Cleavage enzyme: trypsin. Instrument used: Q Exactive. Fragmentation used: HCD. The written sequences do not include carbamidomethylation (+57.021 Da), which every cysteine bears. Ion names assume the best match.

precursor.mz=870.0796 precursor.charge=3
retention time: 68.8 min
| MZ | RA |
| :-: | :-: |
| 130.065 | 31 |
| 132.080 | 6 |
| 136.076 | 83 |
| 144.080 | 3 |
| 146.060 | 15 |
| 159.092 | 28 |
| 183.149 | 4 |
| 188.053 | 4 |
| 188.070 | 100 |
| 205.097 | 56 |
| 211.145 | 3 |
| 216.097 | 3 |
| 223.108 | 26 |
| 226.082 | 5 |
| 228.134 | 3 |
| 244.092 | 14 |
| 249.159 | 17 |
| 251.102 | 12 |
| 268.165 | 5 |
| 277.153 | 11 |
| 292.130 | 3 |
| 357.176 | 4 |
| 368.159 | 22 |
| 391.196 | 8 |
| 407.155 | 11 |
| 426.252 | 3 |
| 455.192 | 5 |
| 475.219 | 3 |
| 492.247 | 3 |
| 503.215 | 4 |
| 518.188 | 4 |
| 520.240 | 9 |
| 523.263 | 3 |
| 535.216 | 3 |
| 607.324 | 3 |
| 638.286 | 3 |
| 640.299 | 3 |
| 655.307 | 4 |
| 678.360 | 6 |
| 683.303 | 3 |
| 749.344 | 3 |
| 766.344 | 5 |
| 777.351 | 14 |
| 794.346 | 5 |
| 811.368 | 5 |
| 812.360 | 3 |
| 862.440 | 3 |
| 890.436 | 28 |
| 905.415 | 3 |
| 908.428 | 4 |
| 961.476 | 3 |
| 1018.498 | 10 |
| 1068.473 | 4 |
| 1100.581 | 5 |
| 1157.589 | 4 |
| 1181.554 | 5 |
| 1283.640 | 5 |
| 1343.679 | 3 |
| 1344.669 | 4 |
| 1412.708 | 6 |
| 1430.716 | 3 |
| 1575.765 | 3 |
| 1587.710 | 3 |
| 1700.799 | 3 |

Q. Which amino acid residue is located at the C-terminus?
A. Tryptophan, i.e. W.

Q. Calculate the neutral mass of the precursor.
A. The calculation (m/z − 1.00728) × 3 returns 2607.217 Da.

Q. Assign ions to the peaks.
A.
mz,ion
205.10,y1
368.16,y2
455.19,y3
277.15,b2
391.20,b3
520.24,b4
683.30,b5
811.37,b7
908.43,b8
1587.71,b15
794.35,b15 2+
1700.80,b16
890.44,y7-H2O
503.22,b4-NH3
249.16,a2
492.25,a4
655.31,a5
183.15,internal-IP-CO
211.15,internal-IP
216.10,internal-NE-CO
223.11,internal-SY-CO
226.08,internal-NE-H2O
228.13,internal-LN
244.09,internal-NE
251.10,internal-SY
268.17,internal-PLG
292.13,internal-YGA
357.18,internal-LNE
407.16,internal-NEY
136.08,imm. Y
159.09,imm. W

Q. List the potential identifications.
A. YLNEYGAPDAGGLEHIPLGWSYW, 0.99